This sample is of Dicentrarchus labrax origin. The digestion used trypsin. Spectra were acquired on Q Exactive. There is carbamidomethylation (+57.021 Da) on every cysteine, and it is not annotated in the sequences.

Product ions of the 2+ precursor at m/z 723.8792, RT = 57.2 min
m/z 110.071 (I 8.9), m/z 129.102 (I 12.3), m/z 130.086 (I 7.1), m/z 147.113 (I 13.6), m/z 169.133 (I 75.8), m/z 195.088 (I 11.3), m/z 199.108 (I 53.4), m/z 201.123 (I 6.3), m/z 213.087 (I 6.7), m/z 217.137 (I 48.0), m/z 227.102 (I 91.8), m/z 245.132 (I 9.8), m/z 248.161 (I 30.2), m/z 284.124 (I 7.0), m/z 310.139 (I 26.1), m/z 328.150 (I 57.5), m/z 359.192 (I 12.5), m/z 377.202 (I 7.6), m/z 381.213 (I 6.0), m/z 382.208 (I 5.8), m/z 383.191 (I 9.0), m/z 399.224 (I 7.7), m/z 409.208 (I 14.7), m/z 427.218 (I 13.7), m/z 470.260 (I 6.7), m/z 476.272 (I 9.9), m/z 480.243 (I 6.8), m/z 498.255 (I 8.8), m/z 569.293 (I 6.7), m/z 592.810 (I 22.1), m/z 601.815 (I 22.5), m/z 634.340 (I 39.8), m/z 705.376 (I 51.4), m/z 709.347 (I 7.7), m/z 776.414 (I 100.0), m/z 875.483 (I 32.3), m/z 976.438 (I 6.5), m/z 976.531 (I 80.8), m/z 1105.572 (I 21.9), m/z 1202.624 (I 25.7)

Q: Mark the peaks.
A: 776.414 -> y8+, 227.102 -> int. PE, 976.531 -> y10+, 328.150 -> int. PET, 199.108 -> int. PE-CO, 705.376 -> y7+, 217.137 -> a2+, 634.340 -> y6+, 875.483 -> y9+, 248.161 -> y2+, 310.139 -> int. PET-H2O, 1202.624 -> y12+, 601.815 -> y12++, 592.810 -> y12-H2O++, 1105.572 -> y11+, 427.218 -> int. PETV, 147.113 -> y1+, 359.192 -> y3-H2O+, 129.102 -> y1-H2O+, 476.272 -> y4+, 245.132 -> b2+, 498.255 -> int. PETVA, 377.202 -> y3+, 130.086 -> y1-NH3+, 569.293 -> int. PETVAA, 201.123 -> int. TV

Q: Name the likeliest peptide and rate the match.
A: LMPETVAAGTVETK
Chance of being right: 0.99
Also possible: none in contention

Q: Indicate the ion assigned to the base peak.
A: The signal at m/z 776.414 corresponds to y8+, namely the last 8 residues (AAGTVETK), charge 1+.

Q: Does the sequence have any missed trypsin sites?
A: No, none.

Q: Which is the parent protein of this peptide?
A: Mitochondrial glutamate carrier 1 (slc25a22a, A0A8P4G680), residues 159 to 172.

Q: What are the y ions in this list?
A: y1, y2, y3, y4, y6, y7, y8, y9, y10, y11 and y12.